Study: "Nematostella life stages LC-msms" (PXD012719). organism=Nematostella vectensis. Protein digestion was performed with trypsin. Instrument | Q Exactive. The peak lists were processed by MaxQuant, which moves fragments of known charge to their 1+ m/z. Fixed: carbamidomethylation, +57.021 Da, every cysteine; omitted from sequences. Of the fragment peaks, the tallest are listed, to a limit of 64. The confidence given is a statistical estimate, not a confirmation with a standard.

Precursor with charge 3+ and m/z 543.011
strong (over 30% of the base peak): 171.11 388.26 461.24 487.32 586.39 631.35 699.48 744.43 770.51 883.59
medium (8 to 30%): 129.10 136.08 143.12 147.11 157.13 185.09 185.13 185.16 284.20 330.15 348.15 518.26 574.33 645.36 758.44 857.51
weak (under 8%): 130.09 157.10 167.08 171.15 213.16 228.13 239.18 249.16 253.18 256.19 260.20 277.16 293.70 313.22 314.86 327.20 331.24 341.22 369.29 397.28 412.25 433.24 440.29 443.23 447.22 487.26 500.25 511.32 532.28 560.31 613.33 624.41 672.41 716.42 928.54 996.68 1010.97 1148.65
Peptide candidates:
1. VAIPSYLIALVVGALK: firm
Mods: none | Formula: C79H135N17O19 | Calculated monoisotopic mass: 1626.0120 Da | Matched intensity: 89% | Backbone bonds with an ion: 12 of 15 | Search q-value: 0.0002
Annotation: [(147.11, "y1+"), (260.20, "y2+"), (331.24, "y3+"), (388.26, "y4+"), (487.32, "y5+"), (586.39, "y6+"), (293.70, "y6++"), (699.48, "y7+"), (770.51, "y8+"), (883.59, "y9+"), (996.68, "y10+"), (672.41, "y13++"), (171.11, "b2+"), (284.20, "b3+"), (631.35, "b6+"), (744.43, "b7+"), (857.51, "b8+"), (928.54, "b9+"), (129.10, "y1-H2O+"), (130.09, "y1-NH3+"), (313.22, "y3-H2O+"), (613.33, "b6-H2O+"), (143.12, "a2+"), (157.10, "VG internal"), (157.13, "AI-CO internal"), (167.08, "PS-H2O internal"), (185.09, "PS internal"), (185.13, "AI internal"), (185.16, "LV-CO internal"), (213.16, "LV internal"), (228.13, "VGA internal"), (277.16, "YL internal"), (327.20, "VVGA internal"), (330.15, "PSY-H2O internal"), (341.22, "VGAL internal"), (348.15, "PSY internal"), (397.28, "IALV internal"), (461.24, "IPSY internal"), (574.33, "PSYLI internal"), (645.36, "PSYLIA internal"), (136.08, "imm(Y)")]